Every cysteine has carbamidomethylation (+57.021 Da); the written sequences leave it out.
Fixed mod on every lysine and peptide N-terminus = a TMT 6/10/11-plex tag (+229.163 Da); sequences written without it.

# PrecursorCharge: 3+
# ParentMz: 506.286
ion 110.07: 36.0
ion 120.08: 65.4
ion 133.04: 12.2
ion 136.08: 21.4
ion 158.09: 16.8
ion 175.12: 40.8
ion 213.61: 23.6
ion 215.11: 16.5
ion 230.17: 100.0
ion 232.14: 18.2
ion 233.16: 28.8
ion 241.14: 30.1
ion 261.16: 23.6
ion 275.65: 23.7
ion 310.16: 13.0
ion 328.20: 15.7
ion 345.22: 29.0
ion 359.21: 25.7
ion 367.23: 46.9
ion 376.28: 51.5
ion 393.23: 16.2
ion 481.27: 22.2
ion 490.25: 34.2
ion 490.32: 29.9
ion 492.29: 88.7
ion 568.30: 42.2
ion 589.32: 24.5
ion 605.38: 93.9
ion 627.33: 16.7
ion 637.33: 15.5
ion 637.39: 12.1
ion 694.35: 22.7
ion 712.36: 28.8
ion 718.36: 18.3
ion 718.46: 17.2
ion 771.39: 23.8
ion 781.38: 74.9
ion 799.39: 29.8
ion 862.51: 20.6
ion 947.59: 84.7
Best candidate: HNSSGSILFLGR
Reliability: 0.99
Mods: only the fixed ones
Molecular formula: C64[13C]4H110N19[15N]O19
Monoisotopic mass: 1515.8361 Da
Share of listed intensity explained: 72%
Bonds covered: 11 of 11
Protein match: Leukocyte elastase inhibitor (SERPINB1, P30740)
Residues: 364-375
Precursor neutral mass: 1515.836 Da
Identified fragments:
110.07: Imm-H
120.08: Imm-F
158.09: y1-NH3
175.12: y1
215.11: y2-NH3
230.17: cleaved tag
232.14: y2
233.16: LF-CO internal
241.14: b2^2
261.16: LF internal
275.65: b3-H2O^2
328.20: y3-NH3
345.22: y3
367.23: b1
481.27: b2
492.29: y4
568.30: b3
605.38: y5
637.33: b4-H2O
694.35: b5-H2O
712.36: b5
718.46: y6
771.39: a6
781.38: b6-H2O
799.39: b6
862.51: y8

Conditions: Taxon: Homo sapiens. Experimental condition: material: esophageal biopsy; multiplexed: Barrett's esophagus, paired adjacent normal and non-Barrett's control biopsies. Protease for the digest: trypsin. The data come from Q Exactive HF-X. Where isotope peaks gave a fragment's charge, it was converted to its singly charged m/z.